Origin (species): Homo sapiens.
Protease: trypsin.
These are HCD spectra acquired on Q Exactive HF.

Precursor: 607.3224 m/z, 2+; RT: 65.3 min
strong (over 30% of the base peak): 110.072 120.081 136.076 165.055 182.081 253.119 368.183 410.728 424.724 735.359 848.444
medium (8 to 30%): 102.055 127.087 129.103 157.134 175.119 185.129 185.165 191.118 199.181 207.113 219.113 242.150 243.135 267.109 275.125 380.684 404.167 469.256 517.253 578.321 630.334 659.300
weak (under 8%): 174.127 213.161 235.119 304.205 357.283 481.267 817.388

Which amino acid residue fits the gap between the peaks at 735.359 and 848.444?
The residue matching the gap of 113.085 is leucine or isoleucine (L/I), residue mass 113.084.

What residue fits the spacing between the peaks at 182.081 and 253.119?
The residue mass of alanine (A) is 71.037, which matches the gap of 71.038.

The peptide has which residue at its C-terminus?
Y, that is, tyrosine.

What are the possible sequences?
AFIHHELLAY
Certainty: secure, 99%
Lower-ranked matches: none

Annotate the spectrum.
imm E: 102.055
imm H: 110.072
imm F: 120.081
imm Y: 136.076
int(LA-CO): 157.134
y1: 182.081
int(LA): 185.129
a2: 191.118
b2: 219.113
int(EL): 243.135
y2: 253.119
int(HE): 267.109
int(HH): 275.125
a3: 304.205
b6++: 368.183
int(HHE): 404.167
b7++: 424.724
b4: 469.256
b8++: 481.267
int(IHHE): 517.253
b6: 735.359
b7: 848.444

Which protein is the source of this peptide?
Dynamin-2 (DNM2, P50570), residues 689 to 698.

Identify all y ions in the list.
y1 and y2.

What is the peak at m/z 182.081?
Ion: y1. m/z: 182.081. Corresponds to the last residue (Y), charge 1+.

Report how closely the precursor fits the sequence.
Calc. m/z 607.3218, error +0.9 ppm.